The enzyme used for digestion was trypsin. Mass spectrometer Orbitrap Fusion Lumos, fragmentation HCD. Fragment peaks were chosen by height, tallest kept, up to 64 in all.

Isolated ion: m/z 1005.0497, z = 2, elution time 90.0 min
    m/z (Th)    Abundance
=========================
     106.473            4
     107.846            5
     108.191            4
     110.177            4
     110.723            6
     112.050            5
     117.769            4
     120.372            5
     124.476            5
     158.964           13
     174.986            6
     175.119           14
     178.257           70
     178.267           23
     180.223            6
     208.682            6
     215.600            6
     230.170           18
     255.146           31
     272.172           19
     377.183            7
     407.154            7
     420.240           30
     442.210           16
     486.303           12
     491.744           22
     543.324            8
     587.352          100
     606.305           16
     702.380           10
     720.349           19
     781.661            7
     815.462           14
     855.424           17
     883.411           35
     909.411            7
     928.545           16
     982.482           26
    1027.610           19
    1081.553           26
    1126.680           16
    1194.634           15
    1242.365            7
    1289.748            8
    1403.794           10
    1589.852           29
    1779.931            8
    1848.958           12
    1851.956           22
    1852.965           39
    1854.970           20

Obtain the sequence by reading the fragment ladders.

Since the precursor at m/z 1005.0497 has charge 2+, its neutral mass is 2008.085 Da.

y series, C-terminal end first, starting from the mass of water plus a proton (19.018):
y1 175.119: +156.101 = R
y2 272.172: +97.053 = P
y4 486.303: +214.131 = possibly L/I + T
y5 587.352: +101.049 = T
y6 702.380: +115.028 = D
y7 815.462: +113.082 = L/I
y8 928.545: +113.083 = L/I
y9 1027.610: +99.065 = V
y10 1126.680: +99.070 = V
y11 1289.748: +163.068 = Y
y12 1403.794: +114.046 = N
y14 1589.852: +186.058 = possibly A + D, or E + G
The gap from the last y ion to the whole peptide (MH+) is 419.24, which corresponds to D with the terminal +304.21

b series (read from the N-terminus; start 1.007, a proton):
b1 420.240: +419.233 = D with the terminal +304.21
b? 606.305: +186.065 = possibly W, or A + D, or E + G
b? 720.349: +114.044 = N
b? 883.411: +163.062 = Y
b? 982.482: +99.071 = V
b? 1081.553: +99.071 = V
b? 1194.634: +113.081 = L/I

Result: [TMTpro]-D[186.065 Da]NYVVLLDT[214.131 Da]PR, incomplete where a mass is shown. Mass does not tell L from I, so L stands for either.

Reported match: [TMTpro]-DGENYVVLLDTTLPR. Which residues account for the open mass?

GE accounts for the 186.065 gap (calc. 186.064).
TL accounts for the 214.131 gap (calc. 214.132).
Calculated mass 2008.080 Da; observed 2008.085 Da.

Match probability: 0.99
Peak labels: 587.352 -> y5, 883.411 -> b5, 255.146 -> y2-NH3, 420.240 -> b1, 1589.852 -> y14, 982.482 -> b6, 1081.553 -> b7, 1027.610 -> y9, 272.172 -> y2, 720.349 -> b4, 1126.680 -> y10, 928.545 -> y8, 606.305 -> b3, 1194.634 -> b8, 175.119 -> y1, 815.462 -> y7, 486.303 -> y4, 1403.794 -> y12, 702.380 -> y6, 1289.748 -> y11, 407.154 -> int ENY, 377.183 -> int NYV